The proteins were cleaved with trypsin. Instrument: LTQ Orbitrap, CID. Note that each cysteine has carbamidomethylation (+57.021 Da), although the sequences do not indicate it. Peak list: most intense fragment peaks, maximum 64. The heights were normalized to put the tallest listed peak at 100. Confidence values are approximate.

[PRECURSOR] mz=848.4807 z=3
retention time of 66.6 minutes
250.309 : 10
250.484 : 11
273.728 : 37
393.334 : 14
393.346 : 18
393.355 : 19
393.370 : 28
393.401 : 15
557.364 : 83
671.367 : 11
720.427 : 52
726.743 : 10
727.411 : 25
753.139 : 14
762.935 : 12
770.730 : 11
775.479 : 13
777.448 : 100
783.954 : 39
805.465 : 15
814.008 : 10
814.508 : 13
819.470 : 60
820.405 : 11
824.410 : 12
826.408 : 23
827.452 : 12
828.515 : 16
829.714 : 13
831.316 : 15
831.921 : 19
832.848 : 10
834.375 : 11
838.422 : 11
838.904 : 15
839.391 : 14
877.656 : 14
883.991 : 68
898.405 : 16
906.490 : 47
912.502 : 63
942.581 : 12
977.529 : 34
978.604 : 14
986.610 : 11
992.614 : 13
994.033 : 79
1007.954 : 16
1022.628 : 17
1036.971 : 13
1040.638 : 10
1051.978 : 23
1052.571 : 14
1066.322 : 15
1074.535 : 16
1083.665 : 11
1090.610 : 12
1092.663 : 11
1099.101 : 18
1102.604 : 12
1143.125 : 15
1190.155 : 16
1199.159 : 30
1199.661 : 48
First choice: GIGLVFTSPLHALFIAEGYPLSIK - 90%
Chemical formula: C123H191N27O31; Calculated monoisotopic mass: 2542.4199 Da; Error: +0.1 ppm; Explained intensity: 54%; Residues the ladder does not order: G1-V5, F6-F14, P20-L21, S22-I23
Annotated peaks: 557.364 y5; 720.427 y6; 777.448 y7; 906.490 y8; 977.529 y9; 1090.610 y10; 1052.571 y19 2+; 727.411 b14 2+; 783.954 b15 2+; 819.470 b16 2+; 883.991 b17 2+; 912.502 b18 2+; 994.033 b19 2+; 1099.101 b21 2+; 1199.159 b23 2+; 1190.155 b23-H2O 2+; 1199.661 b23 2+ 13C